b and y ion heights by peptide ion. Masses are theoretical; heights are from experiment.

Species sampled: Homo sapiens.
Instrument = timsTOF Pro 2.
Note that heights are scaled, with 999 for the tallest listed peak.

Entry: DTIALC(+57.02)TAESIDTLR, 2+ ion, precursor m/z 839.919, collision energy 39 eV
peak 288.203 213 [y2]
peak 330.166 446 [b3]
peak 389.251 437 [y3]
peak 401.203 999 [b4]
peak 504.278 107 [y4]
peak 514.287 495 [b5]
peak 617.362 553 [y5]
peak 674.318 427 [b6]
peak 704.394 301 [y6]
peak 775.365 495 [b7]
peak 833.436 107 [y7]
peak 846.403 107 [b8]
peak 904.473 427 [y8]
peak 975.445 437 [b9]
peak 1005.521 485 [y9]
peak 1062.477 107 [b10]
peak 1165.552 524 [y10]
peak 1175.561 97 [b11]
peak 1278.636 107 [y11]
peak 1349.673 233 [y12]

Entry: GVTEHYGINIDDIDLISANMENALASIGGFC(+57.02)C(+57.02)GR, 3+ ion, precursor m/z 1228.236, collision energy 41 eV
peak 232.140 916 [y2]
peak 392.171 213 [y3]
peak 552.202 943 [y4]
peak 691.819 416 [y13++]
peak 699.270 92 [y5]
peak 756.292 407 [y6]
peak 771.857 462 [b14++]
peak 813.313 999 [y7]
peak 828.399 509 [b15++]
peak 857.415 213 [b8]
peak 884.941 231 [b16++]
peak 926.397 259 [y8]
peak 928.457 416 [b17++]
peak 957.916 361 [y18++]
peak 971.458 481 [b9]
peak 1013.429 92 [y9]
peak 1014.458 120 [y19++]
peak 1020.997 287 [b19++]
peak 1084.466 786 [y10]
peak 1086.518 111 [b20++]
peak 1128.514 231 [y21++]
peak 1151.039 185 [b21++]
peak 1197.550 462 [y11]
peak 1208.060 684 [b22++]
peak 1243.579 629 [b23++]
peak 1268.587 213 [y12]
peak 1300.083 481 [y24++]
peak 1300.121 620 [b24++]
peak 1314.596 213 [b12]
peak 1335.639 564 [b25++]
peak 1379.155 555 [b26++]
peak 1413.646 379 [y26++]
peak 1427.680 509 [b13]
peak 1435.698 111 [b27++]
peak 1464.208 92 [b28++]
peak 1492.719 102 [b29++]
peak 1511.673 518 [y14]
peak 1566.253 435 [b30++]
peak 1642.714 472 [y15]
peak 1646.268 120 [b31++]

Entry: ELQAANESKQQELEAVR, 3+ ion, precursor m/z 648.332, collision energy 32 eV
peak 345.224 212 [y3]
peak 371.193 212 [b3]
peak 442.230 663 [b4]
peak 474.267 274 [y4]
peak 513.267 212 [b5]
peak 550.807 999 [y9++]
peak 587.351 336 [y5]
peak 594.323 248 [y10++]
peak 627.310 619 [b6]
peak 658.844 752 [y11++]
peak 715.865 336 [y12++]
peak 716.394 248 [y6]
peak 751.384 628 [y13++]
peak 786.902 195 [y14++]
peak 799.886 495 [b14++]
peak 844.452 292 [y7]
peak 850.932 407 [y15++]
peak 972.511 88 [y8]
peak 1100.606 486 [y9]
peak 1187.638 106 [y10]
peak 1316.680 336 [y11]

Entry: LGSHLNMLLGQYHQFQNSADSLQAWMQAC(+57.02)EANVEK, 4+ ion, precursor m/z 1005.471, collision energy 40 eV
peak 258.145 513 [b3]
peak 276.155 486 [y2]
peak 395.204 486 [b4]
peak 425.192 422 [y7++]
peak 433.731 275 [b8++]
peak 489.267 486 [y4]
peak 490.273 220 [b9++]
peak 524.740 999 [y9++]
peak 560.304 101 [y5]
peak 590.260 522 [y10++]
peak 622.331 412 [b6]
peak 683.300 367 [y11++]
peak 689.346 321 [y6]
peak 718.818 257 [y12++]
peak 753.371 321 [b7]
peak 782.848 431 [y13++]
peak 849.377 110 [y7]
peak 920.414 220 [y8]
peak 934.467 192 [b16++]
peak 991.489 834 [b17++]
peak 1048.473 165 [y9]
peak 1070.523 623 [b19++]
peak 1128.037 119 [b20++]
peak 1171.553 220 [b21++]
peak 1179.513 495 [y10]
peak 1228.095 697 [b22++]
peak 1292.124 724 [b23++]
peak 1327.643 458 [b24++]
peak 1327.683 385 [b12]
peak 1365.593 422 [y11]
peak 1420.682 92 [b25++]
peak 1436.630 422 [y12]
peak 1564.688 92 [y13]

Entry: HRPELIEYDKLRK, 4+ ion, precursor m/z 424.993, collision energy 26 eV
peak 260.635 369 [b4++]
peak 303.214 598 [y2]
peak 317.177 843 [b5++]
peak 373.719 737 [b6++]
peak 416.298 778 [y3]
peak 438.240 565 [b7++]
peak 476.267 450 [y7++]
peak 520.263 401 [b4]
peak 544.393 999 [y4]
peak 633.347 631 [b5]
peak 641.333 229 [b10++]
peak 659.420 360 [y5]
peak 746.431 221 [b6]
peak 822.483 328 [y6]
peak 875.473 90 [b7]
peak 951.526 90 [y7]

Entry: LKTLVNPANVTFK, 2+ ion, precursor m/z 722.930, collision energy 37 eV
peak 242.186 726 [b2]
peak 343.234 439 [b3]
peak 395.229 409 [y3]
peak 456.318 605 [b4]
peak 494.297 681 [y4]
peak 555.386 545 [b5]
peak 608.340 726 [y5]
peak 669.429 409 [b6]
peak 679.377 151 [y6]
peak 776.430 726 [y7]
peak 890.473 484 [y8]
peak 989.541 605 [y9]
peak 1102.625 999 [y10]
peak 1203.673 363 [y11]